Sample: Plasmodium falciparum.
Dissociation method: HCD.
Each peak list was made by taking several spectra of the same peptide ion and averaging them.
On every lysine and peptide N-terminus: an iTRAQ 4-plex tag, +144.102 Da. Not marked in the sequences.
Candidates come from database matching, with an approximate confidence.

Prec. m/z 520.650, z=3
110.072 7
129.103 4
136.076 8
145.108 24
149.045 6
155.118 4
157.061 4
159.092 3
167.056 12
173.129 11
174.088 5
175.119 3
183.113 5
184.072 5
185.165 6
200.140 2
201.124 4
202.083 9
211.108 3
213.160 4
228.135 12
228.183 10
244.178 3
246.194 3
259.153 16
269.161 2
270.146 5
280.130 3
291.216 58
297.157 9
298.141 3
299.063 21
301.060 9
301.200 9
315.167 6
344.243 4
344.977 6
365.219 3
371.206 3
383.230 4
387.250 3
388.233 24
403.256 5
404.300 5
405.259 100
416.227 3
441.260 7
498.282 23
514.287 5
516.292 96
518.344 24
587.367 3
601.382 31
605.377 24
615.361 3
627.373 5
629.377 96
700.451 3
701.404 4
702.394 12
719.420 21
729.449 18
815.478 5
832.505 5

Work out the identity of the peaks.
291.216 -> y1 +K | 405.259 -> y2 +N | 518.344 -> y3 +I | 605.377 -> y4 +S | 719.420 -> y5 +N | 832.505 -> y6 +L | 259.153 -> b1 +N | 516.292 -> b4 +LSG | 629.377 -> b5 +I | 387.250 -> y2-H2O | 388.233 -> y2-NH3 | 587.367 -> y4-H2O | 701.404 -> y5-H2O | 702.394 -> y5-NH3 | 815.478 -> y6-NH3 | 441.260 -> b3-H2O | 498.282 -> b4-H2O | 344.243 -> a2 | 601.382 -> a5 | 173.129 -> internal LS-CO | 174.088 -> internal NS-CO | 183.113 -> internal LS-H2O | 184.072 -> internal NS-H2O | 185.165 -> internal IV-CO | 200.140 -> internal LN-CO | 201.124 -> internal LS | 202.083 -> internal NS | 213.160 -> internal IV | 228.135 -> internal LN | 297.157 -> internal LNS-H2O | 315.167 -> internal LNS | 145.108 -> tag ion

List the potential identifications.
NLSGIVLNSINK
Assignment confidence: secure, 99%